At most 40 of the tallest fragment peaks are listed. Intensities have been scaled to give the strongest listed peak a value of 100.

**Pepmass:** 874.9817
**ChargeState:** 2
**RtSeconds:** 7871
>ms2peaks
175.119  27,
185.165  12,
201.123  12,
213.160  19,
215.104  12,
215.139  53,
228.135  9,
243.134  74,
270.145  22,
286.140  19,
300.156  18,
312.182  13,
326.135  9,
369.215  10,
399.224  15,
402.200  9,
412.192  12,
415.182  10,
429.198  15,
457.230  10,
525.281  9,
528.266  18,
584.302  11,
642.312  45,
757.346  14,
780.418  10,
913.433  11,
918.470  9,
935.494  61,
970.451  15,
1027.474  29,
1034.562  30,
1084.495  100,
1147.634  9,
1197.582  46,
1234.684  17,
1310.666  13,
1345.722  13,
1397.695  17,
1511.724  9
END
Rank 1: ISSVQSIVPALEIANAH
Match confidence: 90%
Other possibilities: none found
Modifications: none
Formula: C77H129N21O25
Error: +1.1 ppm
Bond coverage: 7 of 16
Order not fixed by the main ion series: I1-S2, S3-Q5, P9-E12, A14-H17
Marked peaks:
412.192	y4
525.281	y5
935.494	y9
1034.562	y10
1147.634	y11
1234.684	y12
201.123	b2
918.470	y9-NH3
1345.722	y13-NH3
270.145	b3-H2O
369.215	b4-H2O
584.302	b6-H2O
402.200	int SSVQ

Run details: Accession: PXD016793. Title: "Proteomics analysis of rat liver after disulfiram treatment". Sample from Rattus norvegicus. Recorded for this sample: strain: Sprague-Dawley; material: liver; treatment: none (standard diet alone); dose: 0 mg/kg body weight; medium: standard diet; time: 12 weeks. Proteolytic enzyme: trypsin. Instrument used: Q Exactive. Fragmentation used: HCD.